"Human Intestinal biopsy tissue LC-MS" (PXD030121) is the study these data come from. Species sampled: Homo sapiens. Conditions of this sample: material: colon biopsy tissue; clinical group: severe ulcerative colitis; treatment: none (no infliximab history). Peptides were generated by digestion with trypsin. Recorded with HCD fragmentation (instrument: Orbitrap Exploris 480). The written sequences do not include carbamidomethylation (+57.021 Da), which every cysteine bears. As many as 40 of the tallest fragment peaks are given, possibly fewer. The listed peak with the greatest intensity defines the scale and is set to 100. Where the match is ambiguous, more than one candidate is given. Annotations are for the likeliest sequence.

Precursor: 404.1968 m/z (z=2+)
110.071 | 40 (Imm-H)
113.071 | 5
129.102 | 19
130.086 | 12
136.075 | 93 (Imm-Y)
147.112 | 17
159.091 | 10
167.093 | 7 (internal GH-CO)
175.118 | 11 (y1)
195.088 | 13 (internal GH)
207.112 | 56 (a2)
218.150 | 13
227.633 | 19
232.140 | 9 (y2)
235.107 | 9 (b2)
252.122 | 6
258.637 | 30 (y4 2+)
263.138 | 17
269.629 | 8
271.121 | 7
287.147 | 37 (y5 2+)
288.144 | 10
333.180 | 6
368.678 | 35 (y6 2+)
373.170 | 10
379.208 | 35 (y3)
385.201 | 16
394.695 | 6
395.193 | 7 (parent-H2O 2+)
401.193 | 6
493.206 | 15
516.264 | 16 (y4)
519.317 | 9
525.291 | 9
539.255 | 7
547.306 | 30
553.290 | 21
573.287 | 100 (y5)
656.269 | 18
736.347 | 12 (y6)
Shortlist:
#1 AYGHFGR - 0.99
PTMs: none
Elemental formula: C37H50N12O9
Calculated monoisotopic mass: 806.3824 Da
Precursor mass error: -4.1 ppm
Share of listed intensity explained: 63%
From protein: S-adenosylmethionine synthase isoform type-2 (MAT2A, P31153)
Residues: 376-382
Protein's organism: Homo sapiens
Observed mass: 806.379 Da
Termini: one end was not made by the enzyme